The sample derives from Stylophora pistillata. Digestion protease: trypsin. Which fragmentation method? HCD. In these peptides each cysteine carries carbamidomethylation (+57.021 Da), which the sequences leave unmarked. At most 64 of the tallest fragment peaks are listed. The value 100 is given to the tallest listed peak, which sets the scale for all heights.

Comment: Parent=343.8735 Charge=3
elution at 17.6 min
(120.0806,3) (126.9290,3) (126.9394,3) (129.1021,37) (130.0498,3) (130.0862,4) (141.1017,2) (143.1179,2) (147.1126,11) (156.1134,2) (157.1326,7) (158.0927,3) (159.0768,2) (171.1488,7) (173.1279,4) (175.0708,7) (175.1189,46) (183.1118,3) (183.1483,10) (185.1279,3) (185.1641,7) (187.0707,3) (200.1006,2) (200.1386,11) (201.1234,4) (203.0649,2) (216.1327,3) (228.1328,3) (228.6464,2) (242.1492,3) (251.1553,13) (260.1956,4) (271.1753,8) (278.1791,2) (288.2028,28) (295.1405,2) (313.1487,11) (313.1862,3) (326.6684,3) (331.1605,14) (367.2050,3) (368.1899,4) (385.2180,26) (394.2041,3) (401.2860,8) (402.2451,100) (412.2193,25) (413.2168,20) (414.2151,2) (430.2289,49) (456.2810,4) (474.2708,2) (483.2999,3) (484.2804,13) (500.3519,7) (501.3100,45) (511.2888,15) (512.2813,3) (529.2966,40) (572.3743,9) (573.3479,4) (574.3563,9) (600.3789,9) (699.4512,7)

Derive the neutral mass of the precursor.
1028.599 Da, where the mass equals 3 times (m/z − 1.00728).

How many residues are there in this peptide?
Its length is 9 residues.

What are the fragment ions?
* 158.09 = y1-NH3+
* 175.07 = a2+
* 175.12 = y1+
* 200.14 = internal NL-CO
* 203.06 = b2+
* 216.13 = internal SK
* 228.13 = internal NL
* 271.18 = y2-NH3+
* 288.20 = y2+
* 313.15 = b3-H2O+
* 313.19 = internal VVN
* 331.16 = b3+
* 385.22 = y3-NH3+
* 402.25 = y3+
* 412.22 = b4-H2O+
* 430.23 = b4+
* 483.30 = y4-H2O+
* 501.31 = y4+
* 511.29 = b5-H2O+
* 529.30 = b5+
* 600.38 = y5+
* 699.45 = y6+

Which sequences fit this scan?
DSKVVVNLR
Confidence: 99%
Alternatives: none in contention

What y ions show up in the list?
y1, y2, y3, y4, y5 and y6.